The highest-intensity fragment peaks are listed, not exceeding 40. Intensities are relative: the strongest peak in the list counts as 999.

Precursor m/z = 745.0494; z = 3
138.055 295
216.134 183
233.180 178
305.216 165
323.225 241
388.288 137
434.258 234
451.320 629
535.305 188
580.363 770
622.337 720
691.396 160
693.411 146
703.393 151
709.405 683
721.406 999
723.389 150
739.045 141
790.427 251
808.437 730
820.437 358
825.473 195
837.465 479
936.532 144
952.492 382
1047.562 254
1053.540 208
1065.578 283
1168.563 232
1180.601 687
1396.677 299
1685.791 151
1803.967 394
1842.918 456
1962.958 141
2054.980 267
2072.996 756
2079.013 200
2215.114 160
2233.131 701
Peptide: ETSVSK[TMTpro]EDTDQEEK[TMTpro], confident
Elemental formula: C80[13C]14H155N19[15N]4O38 | Calculated mass: 2232.1254 Da | Backbone bonds with an ion: 8 of 13 | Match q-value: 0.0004 | Organism: Rattus norvegicus | Residues whose order the peaks leave open: E1-K6
Matched peaks: 451.320: y1; 580.363: y2; 709.405: y3; 837.465: y4; 952.492: y5; 1053.540: y6; 1168.563: y7; 936.532: b6; 1065.578: b7; 1180.601: b8; 1396.677: b10; 691.396: y3-H2O; 820.437: y4-NH3; 1047.562: b7-H2O; 739.045: precursor-H2O+++; 2233.131: precursor; 305.216: tag ion

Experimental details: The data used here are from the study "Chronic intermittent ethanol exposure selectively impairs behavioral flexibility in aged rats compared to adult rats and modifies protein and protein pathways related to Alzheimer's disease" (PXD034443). The origin of the sample is Rattus norvegicus. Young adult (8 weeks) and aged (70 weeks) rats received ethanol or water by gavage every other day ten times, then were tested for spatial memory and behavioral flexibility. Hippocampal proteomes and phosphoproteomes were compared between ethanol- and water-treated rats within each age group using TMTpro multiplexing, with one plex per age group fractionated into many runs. The sample: material: hippocampus; time: young adult (8 weeks old at start); tmt mix: ethanol gavage and water gavage rats; fraction: 4. Protease for the digest: trypsin. Note that the instrument was Q Exactive HF.